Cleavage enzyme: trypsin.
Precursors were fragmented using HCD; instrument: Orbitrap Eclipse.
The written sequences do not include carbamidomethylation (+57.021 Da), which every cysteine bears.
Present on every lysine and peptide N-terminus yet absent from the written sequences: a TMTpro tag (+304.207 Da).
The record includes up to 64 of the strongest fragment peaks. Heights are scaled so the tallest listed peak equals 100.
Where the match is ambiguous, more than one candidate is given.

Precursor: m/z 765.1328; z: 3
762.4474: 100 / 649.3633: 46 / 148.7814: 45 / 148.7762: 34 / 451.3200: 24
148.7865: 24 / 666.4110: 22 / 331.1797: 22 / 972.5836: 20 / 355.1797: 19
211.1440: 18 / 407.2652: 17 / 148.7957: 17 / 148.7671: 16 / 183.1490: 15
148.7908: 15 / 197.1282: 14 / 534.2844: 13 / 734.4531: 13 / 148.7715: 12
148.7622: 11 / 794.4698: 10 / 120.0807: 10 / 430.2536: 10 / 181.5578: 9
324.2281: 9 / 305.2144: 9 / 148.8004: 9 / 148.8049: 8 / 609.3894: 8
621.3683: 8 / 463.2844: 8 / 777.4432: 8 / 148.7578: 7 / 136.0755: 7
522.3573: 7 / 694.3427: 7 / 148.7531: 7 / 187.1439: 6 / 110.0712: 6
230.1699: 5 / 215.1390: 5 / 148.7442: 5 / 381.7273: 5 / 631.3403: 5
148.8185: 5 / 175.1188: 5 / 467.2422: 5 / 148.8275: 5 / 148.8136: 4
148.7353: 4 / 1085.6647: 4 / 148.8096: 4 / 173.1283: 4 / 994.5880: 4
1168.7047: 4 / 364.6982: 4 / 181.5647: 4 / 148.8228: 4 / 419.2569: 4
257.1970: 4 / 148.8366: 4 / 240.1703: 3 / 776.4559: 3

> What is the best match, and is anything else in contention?
GTWIPILTITVQGSAK
Confidence: high

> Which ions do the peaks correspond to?
b4 (762.4474); b3 (649.3633); y1 (451.3200); y4 (666.4110); b6 (972.5836); a4 (734.4531); y5 (794.4698); internal IPI (324.2281); tag ion (305.2144); y3 (609.3894); a3 (621.3683); b2 (463.2844); y5-NH3 (777.4432); y2 (522.3573); b7 (1085.6647); y7 (994.5880); b8-H2O (1168.7047); y5-H2O (776.4559)

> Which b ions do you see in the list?
b2, b3, b4, b6 and b7.

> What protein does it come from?
Protein MON2 homolog (MON2, Q7Z3U7), residues 449 to 464.